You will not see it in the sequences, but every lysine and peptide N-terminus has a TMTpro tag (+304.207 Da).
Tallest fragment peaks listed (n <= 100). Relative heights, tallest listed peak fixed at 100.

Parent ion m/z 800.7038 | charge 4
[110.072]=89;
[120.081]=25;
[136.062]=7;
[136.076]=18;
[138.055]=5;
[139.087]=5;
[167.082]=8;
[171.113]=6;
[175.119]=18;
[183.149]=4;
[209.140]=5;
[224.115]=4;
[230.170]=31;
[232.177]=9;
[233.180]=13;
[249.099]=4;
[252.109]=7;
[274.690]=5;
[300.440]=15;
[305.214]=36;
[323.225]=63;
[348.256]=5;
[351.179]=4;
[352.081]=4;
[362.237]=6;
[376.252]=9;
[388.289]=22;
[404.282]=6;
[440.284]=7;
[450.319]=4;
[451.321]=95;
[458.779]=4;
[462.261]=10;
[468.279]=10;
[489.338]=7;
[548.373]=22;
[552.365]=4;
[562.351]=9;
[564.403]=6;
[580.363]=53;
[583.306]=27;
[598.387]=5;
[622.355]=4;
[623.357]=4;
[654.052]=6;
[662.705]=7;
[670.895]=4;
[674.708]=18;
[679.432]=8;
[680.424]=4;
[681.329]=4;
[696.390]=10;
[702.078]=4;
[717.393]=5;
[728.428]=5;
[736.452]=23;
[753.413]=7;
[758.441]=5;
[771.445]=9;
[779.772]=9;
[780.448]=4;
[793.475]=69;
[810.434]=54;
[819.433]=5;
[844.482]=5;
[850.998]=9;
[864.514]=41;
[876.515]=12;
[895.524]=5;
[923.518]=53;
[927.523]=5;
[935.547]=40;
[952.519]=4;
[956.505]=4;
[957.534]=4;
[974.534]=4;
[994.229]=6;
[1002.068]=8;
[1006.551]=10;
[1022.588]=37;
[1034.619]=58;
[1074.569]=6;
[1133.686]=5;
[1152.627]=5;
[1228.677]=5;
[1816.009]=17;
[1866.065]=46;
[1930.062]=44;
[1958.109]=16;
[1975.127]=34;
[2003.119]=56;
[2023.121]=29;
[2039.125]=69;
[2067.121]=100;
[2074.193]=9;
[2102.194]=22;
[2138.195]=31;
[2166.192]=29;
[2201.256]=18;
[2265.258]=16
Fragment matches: y1 451.321, y2 580.363, y3 679.432, y4 736.452, y5 793.475, y6 864.514, y7 935.547, y8 1034.619, y9 1133.686, b1 468.279, b2 583.306, b3 696.390, b4 753.413, b5 810.434, b6 923.518, b7 1022.588, b10++ 850.998, b11 1816.009, b12 1930.062, b13 2067.121, b14 2166.192, b15 2265.258, y2-H2O 562.351, b12-CH4SO 1866.065, b13-CH4SO 2003.119, b14-CH4SO 2102.194, b15-CH4SO 2201.256, a1 440.284, a6 895.524, a13 2039.125, a14 2138.195, internal LG 171.113, internal NH-CO 224.115, internal NH 252.109, internal NHV 351.179, imm. H 110.072, imm. Y 136.076, cleaved tag 305.214
Leading candidate: YDLGGLVM(ox)VKDNHVVAAGGVEK
Reliability: 0.99
Other candidates: none in contention
Mods: oxidation on M8; Monoisotopic mass: 3198.7893 Da; Precursor error: -1.0 ppm; Intensity explained: 67%; Source protein: Nicotinate-nucleotide pyrophosphorylase [carboxylating] (QPRT, Q15274); Protein's organism: Homo sapiens; Order not shown by the fragments: M8-K10

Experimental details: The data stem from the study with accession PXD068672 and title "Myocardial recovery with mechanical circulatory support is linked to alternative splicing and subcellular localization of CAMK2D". The sample is from Homo sapiens. The study looks for molecular signatures of myocardial recovery after left ventricular assist device (LVAD) support in heart failure. Paired pre- and post-LVAD left ventricular samples from responders and non-responders, plus non-failing control hearts, were profiled by TMTpro quantitative proteomics and phosphoproteomics. The sample: material: left ventricular myocardium. Proteins were subjected to digestion with trypsin. The instrument used was Q Exactive HF-X. These are deconvoluted peaks, so an ion of higher charge, the precursor included, can appear at its 1+ m/z.